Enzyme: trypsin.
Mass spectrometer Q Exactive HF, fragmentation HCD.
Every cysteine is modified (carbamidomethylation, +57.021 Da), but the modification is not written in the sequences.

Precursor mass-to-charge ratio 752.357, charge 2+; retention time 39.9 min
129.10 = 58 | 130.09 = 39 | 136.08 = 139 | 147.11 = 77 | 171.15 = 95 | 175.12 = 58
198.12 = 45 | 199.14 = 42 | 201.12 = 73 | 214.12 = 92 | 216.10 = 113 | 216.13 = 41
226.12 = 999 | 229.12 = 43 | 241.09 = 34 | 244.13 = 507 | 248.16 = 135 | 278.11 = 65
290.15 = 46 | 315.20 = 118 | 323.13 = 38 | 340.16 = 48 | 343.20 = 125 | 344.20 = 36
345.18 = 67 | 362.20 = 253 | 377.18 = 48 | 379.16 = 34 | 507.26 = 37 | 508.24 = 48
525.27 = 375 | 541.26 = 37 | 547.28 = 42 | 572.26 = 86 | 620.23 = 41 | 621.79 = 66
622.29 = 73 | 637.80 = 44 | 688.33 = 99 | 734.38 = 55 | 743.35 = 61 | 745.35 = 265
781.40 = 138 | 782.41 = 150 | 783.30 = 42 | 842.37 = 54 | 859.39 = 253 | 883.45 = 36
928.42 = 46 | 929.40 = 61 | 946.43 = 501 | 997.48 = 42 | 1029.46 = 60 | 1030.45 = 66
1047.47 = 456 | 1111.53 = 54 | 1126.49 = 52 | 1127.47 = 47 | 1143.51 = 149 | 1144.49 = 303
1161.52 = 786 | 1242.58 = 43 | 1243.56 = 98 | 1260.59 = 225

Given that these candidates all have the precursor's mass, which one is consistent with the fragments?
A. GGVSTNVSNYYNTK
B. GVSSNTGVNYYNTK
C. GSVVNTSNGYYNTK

(C)

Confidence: confident, 99%
What each peak is: y1-H2O (129.10) | y1-NH3 (130.09) | imm Y (136.08) | y1 (147.11) | int. VV-CO (171.15) | int. VV (199.14) | int. VN (214.12) | int. NT (216.10) | a3 (216.13) | b3-H2O (226.12) | b3 (244.13) | y2 (248.16) | int. YN (278.11) | a4 (315.20) | b4 (343.20) | y3-H2O (344.20) | y3-NH3 (345.18) | y3 (362.20) | int. YNT (379.16) | y4-H2O (507.26) | y4-NH3 (508.24) | y4 (525.27) | b6-NH3 (541.26) | y10-H2O²⁺ (572.26) | y11-H2O²⁺ (621.79) | y11-NH3²⁺ (622.29) | y5 (688.33) | prec-H2O²⁺ (743.35) | y6 (745.35) | y7-NH3 (842.37) | y7 (859.39) | y8-H2O (928.42) | y8-NH3 (929.40) | y8 (946.43) | y9-H2O (1029.46) | y9-NH3 (1030.45) | y9 (1047.47) | y10-H2O (1143.51) | y10-NH3 (1144.49) | y10 (1161.52) | y11-H2O (1242.58) | y11-NH3 (1243.56) | y11 (1260.59)